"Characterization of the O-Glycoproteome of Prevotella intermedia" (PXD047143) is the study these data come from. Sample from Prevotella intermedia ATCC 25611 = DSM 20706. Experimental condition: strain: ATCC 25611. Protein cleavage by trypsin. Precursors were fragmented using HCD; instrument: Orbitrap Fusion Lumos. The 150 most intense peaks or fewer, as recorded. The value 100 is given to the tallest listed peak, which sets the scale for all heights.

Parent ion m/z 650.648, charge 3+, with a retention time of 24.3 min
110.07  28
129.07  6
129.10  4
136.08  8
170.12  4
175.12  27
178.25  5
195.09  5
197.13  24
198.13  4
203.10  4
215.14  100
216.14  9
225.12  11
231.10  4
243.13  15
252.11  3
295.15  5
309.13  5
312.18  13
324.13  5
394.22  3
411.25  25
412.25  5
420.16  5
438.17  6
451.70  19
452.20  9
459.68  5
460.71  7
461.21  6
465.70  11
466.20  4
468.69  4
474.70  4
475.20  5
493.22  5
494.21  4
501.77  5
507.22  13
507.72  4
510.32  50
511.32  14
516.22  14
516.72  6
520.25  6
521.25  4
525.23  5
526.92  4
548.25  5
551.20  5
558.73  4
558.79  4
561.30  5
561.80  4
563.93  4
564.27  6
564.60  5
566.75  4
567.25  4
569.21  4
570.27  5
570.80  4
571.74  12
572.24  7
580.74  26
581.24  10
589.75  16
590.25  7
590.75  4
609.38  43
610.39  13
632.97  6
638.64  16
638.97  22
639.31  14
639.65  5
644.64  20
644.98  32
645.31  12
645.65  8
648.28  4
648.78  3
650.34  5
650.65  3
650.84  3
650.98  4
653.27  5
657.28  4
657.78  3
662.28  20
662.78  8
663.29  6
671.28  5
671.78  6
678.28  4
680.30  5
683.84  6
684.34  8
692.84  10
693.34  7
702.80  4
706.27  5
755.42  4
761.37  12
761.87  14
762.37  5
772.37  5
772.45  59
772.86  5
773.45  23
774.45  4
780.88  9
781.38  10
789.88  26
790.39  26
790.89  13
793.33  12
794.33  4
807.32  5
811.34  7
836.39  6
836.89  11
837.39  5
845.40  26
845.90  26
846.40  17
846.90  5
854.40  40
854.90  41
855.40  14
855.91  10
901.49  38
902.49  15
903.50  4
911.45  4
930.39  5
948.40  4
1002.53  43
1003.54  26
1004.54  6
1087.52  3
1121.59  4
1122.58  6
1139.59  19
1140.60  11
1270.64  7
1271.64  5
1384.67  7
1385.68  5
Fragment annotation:
- 175.12: y1 +R
- 312.18: y2 +H
- 411.25: y3 +V
- 510.32: y4 +V
- 609.38: y5 +V
- 772.45: y6 +Y
- 901.49: y7 +E
- 1002.53: y8 +T
- 501.77: y8^2
- 1139.59: y9 +H
- 1270.64: y10 +M
- 1384.67: y11 +N
- 692.84: y11^2
- 761.37: y12^2 +H
- 789.88: y13^2 +G
- 526.92: y13^3
- 854.40: y14^2 +E
- 243.13: b2 +EI
- 680.30: b6
- 811.34: b7 +M
- 948.40: b8 +H
- 474.70: b8^2
- 525.23: b9^2 +T
- 589.75: b10^2 +E
- 671.28: b11^2 +Y
- 295.15: y2-NH3
- 394.22: y3-NH3
- 755.42: y6-NH3
- 1121.59: y9-H2O
- 1122.58: y9-NH3
- 561.30: y9-H2O^2
- 683.84: y11-H2O^2
- 780.88: y13-H2O^2
- 781.38: y13-NH3^2
- 845.40: y14-H2O^2
- 225.12: b2-H2O
- 548.25: b5-H2O
- 793.33: b7-H2O
- 930.39: b8-H2O
- 465.70: b8-H2O^2
- 516.22: b9-H2O^2
- 580.74: b10-H2O^2
- 215.14: a2
- 644.64: p-H2O^3
- 650.65: p^3
- 195.09: int GH
- 203.10: int TE-CO
- 231.10: int TE
- 252.11: int HN
- 309.13: int GHN
- 324.13: int EGH
- 438.17: int EGHN
- 110.07: H immonium
- 136.08: Y immonium
- 216.14: a2 M+1
- 412.25: y3 M+1
- 466.20: b8-H2O^2 M+1
- 475.20: b8^2 M+1
- 511.32: y4 M+1
- 516.72: b9-H2O^2 M+1
- 561.80: y9-H2O^2 M+1
- 581.24: b10-H2O^2 M+1
- 590.25: b10^2 M+1
- 590.75: b10^2 M+2
- 610.39: y5 M+1
- 644.98: p-H2O^3 M+1
- 645.31: p-H2O^3 M+2
- 645.65: p-H2O^3 M+3
- 650.98: p^3 M+1
- 671.78: b11^2 M+1
- 684.34: y11-H2O^2 M+1
- 693.34: y11^2 M+1
- 761.87: y12^2 M+1
- 762.37: y12^2 M+2
- 773.45: y6 M+1
- 774.45: y6 M+2
- 790.39: y13^2 M+1
- 790.89: y13^2 M+2
- 794.33: b7-H2O M+1
- 845.90: y14-H2O^2 M+1
- 846.40: y14-H2O^2 M+2
- 846.90: y14-H2O^2 M+3
- 854.90: y14^2 M+1
- 855.40: y14^2 M+2
- 855.91: y14^2 M+3
- 902.49: y7 M+1
- 903.50: y7 M+2
- 1003.54: y8 M+1
- 1004.54: y8 M+2
- 1140.60: y9 M+1
- 1271.64: y10 M+1
- 1385.68: y11 M+1
Best match: EIEGHNMHTEYVVVHR (confidence 99%)
PTMs: none
Bond coverage: 14 of 15
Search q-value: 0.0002
Measured neutral mass: 1948.922 Da